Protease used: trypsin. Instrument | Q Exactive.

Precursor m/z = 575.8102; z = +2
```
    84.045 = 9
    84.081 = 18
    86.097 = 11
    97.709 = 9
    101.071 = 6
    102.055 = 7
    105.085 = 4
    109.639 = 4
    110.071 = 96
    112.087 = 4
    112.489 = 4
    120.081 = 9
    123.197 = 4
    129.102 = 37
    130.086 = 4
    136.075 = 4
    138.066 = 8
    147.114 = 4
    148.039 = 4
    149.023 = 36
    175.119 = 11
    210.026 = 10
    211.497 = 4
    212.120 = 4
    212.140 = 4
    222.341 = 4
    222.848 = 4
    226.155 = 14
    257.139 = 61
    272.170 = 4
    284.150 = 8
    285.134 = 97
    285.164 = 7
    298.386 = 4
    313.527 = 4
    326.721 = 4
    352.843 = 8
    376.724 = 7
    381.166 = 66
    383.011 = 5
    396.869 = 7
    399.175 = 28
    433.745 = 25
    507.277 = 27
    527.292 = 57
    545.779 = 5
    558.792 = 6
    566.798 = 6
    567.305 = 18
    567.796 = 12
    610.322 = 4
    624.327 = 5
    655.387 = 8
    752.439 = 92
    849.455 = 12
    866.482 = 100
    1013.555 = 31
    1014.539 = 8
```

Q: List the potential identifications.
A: HFNPKPASPR [99%]

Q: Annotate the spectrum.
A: 866.482 y8 | 285.134 b2 | 110.071 immonium H | 752.439 y7 | 381.166 b3-18 | 257.139 a2 | 527.292 y5 | 1013.555 y9 | 399.175 b3 | 507.277 y9(2+) | 433.745 y8(2+) | 84.081 immonium K-17 | 226.155 int. PK | 849.455 y8-17 | 175.119 y1 | 120.081 immonium F | 655.387 y6 | 376.724 y7(2+) | 566.798 prec-18(2+) | 624.327 b5 | 112.087 immonium R-17 | 272.170 y2

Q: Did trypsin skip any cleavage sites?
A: None were missed.

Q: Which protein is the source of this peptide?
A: Clustered mitochondria protein homolog (CLUH, O75153, Homo sapiens), residues 267 to 276; the same sequence is also encoded elsewhere (other genes: 1).

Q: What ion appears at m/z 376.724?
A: At m/z 376.724 the ion is y7(2+), which denotes the last 7 residues (PKPASPR), charge 2+.

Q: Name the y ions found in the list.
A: y1, y2, y5, y6, y7, y8 and y9.